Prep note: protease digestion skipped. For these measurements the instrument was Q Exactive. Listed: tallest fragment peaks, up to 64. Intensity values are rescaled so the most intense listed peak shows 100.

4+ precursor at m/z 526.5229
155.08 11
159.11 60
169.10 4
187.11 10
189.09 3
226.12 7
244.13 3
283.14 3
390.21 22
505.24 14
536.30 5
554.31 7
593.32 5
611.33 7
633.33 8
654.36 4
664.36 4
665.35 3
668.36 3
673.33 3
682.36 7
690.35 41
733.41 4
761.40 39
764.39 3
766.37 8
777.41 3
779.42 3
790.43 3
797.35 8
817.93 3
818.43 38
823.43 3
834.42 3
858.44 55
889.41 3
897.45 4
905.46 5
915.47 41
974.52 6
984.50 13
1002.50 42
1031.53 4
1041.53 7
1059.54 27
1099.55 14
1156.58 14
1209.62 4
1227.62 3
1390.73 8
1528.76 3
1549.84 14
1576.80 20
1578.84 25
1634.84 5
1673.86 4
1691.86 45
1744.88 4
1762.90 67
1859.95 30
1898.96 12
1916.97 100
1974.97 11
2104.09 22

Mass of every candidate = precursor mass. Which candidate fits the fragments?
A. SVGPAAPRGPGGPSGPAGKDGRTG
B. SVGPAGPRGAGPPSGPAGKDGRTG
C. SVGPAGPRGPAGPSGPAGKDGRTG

The peptide is SVGPAGPRGPAGPSGPAGKDGRTG (C). How many b and y ions does each candidate match? 16 for A, 18 for B and 20 for C.

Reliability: near certain, 99%
Marked peaks: 155.08 int GP, 159.11 a2, 169.10 b2-H2O, 187.11 b2, 226.12 b3-H2O, 244.13 b3, 283.14 int GPAG, 390.21 y4, 505.24 y5, 536.30 int PAGPRG, 633.33 y6, 673.33 y7-NH3, 690.35 y7, 761.40 y8, 779.42 b9, 817.93 y18(2+), 858.44 y9, 897.45 y10-H2O, 915.47 y10, 984.50 y11-H2O, 1002.50 y11, 1099.55 y12, 1156.58 y13, 1227.62 y14, 1634.84 y18, 1673.86 y19-H2O, 1691.86 y19, 1744.88 y20-H2O, 1762.90 y20, 1859.95 y21, 1898.96 y22-H2O, 1916.97 y22